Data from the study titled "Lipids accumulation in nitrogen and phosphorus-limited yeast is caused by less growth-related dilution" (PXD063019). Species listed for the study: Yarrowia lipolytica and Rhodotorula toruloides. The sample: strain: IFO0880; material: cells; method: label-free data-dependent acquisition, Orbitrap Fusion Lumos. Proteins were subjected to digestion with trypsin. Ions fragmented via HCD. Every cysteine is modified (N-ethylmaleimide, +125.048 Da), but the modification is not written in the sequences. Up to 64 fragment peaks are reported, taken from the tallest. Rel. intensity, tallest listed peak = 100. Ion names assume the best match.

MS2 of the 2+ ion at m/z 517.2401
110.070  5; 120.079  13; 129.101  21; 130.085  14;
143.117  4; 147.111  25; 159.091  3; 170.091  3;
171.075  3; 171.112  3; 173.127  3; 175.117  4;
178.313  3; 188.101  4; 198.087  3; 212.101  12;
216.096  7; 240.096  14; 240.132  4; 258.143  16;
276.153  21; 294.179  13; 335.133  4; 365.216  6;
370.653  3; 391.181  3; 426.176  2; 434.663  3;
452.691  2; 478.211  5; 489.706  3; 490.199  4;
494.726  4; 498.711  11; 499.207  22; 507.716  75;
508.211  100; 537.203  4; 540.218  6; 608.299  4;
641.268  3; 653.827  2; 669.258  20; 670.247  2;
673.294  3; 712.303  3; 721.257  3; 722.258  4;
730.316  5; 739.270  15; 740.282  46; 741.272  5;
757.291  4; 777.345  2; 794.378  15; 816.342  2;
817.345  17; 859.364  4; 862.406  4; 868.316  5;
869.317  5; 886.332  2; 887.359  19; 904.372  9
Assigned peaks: 120.08 = imm(F), 129.10 = y1-18, 130.09 = y1-17, 147.11 = y1, 159.09 = imm(W), 212.10 = a2, 240.10 = b2, 294.18 = y2, 365.22 = y3, 426.18 = b3, 540.22 = b4, 608.30 = y5, 641.27 = a5, 669.26 = b5, 777.35 = y6-17, 794.38 = y6, 859.36 = a7, 887.36 = b7
Candidate: QE(-18.01)WNEAFK
ID confidence: 90%
Modified residues: dehydration on E2
Calculated monoisotopic mass: 1032.4665 Da
Precursor mass error: -0.8 ppm
Explained intensity: 30%
Cleavages seen: 6 of 7
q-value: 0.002
Precursor neutral mass: 1032.466 Da
Residues the ladder does not order: Q1-E2